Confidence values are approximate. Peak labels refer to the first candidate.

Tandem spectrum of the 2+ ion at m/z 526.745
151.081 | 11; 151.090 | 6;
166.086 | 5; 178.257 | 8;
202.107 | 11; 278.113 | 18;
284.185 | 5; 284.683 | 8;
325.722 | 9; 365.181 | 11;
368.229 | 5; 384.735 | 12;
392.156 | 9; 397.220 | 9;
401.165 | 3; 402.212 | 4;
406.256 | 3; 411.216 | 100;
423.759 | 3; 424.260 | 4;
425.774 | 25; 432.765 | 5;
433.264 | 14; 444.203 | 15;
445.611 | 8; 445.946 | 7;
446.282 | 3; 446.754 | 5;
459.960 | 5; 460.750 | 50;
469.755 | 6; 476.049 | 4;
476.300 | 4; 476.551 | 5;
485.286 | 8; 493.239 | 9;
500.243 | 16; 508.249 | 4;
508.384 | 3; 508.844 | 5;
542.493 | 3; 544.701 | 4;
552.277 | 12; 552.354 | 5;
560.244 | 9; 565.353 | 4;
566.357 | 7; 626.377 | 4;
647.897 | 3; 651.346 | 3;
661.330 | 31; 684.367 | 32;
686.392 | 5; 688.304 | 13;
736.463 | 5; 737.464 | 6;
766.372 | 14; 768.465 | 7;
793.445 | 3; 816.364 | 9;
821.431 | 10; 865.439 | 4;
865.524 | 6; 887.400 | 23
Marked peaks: 166.086 is y1; 365.181 is y3; 493.239 is y4; 661.330 is y6; 278.113 is b2; 392.156 is b3; 560.244 is b5; 688.304 is b6; 816.364 is b7; 887.400 is b8
Sequences that fit:
* NYNPAQQAF (0.99)
Cleavages seen: 6 of 8
Source protein: CCR4-NOT transcription complex subunit 2 (CNOT2, Q9NZN8)
Location: 532-540
Species: Homo sapiens

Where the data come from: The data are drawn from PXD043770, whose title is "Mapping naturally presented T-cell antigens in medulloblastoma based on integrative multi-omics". Sampled organism(s): Homo sapiens. The sample: material: brain tumor tissue; clinical group: medulloblastoma; extract: HLA class I immunoprecipitation (W6/32). The spectra come from peptides that were not subjected to protease digestion. The mass spectrometer used was Orbitrap Fusion Lumos, with CID as the fragmentation method.